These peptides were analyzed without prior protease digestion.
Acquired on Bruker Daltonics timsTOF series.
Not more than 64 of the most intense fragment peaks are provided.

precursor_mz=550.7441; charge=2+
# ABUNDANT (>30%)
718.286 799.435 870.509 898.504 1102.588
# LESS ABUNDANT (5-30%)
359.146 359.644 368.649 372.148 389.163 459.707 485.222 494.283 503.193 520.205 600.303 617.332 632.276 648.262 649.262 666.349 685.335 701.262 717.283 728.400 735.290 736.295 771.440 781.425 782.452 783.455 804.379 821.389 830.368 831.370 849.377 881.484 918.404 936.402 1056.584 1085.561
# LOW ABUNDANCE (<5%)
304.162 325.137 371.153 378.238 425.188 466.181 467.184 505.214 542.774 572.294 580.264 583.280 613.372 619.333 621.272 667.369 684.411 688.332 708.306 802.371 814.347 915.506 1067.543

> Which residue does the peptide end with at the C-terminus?
F (phenylalanine).

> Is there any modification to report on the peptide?
No, none to report.

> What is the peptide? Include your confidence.
1. NHHMQSISF (confidence 99%)

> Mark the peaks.
b_6-NH3 718.29
b_7-NH3 831.37
b_6-H2O 717.28
y_7 849.38
b_3-NH3 372.15
b_4 520.21
b_3 389.16
b_6 735.29
y_8-NH3^2+ 485.22
b_6-NH3^2+ 359.64
b_5 648.26
b_8-NH3 918.40
b_6-H2O^2+ 359.15
b_7-H2O 830.37
b_8-NH3^2+ 459.71
b_3-H2O 371.15
y_7^2+ 425.19

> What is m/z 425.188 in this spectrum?
The ion y_7^2+ gives the peak at m/z 425.188; it corresponds to the last 7 residues (HMQSISF), charge 2+.

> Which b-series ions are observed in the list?
b3, b4, b5 and b6.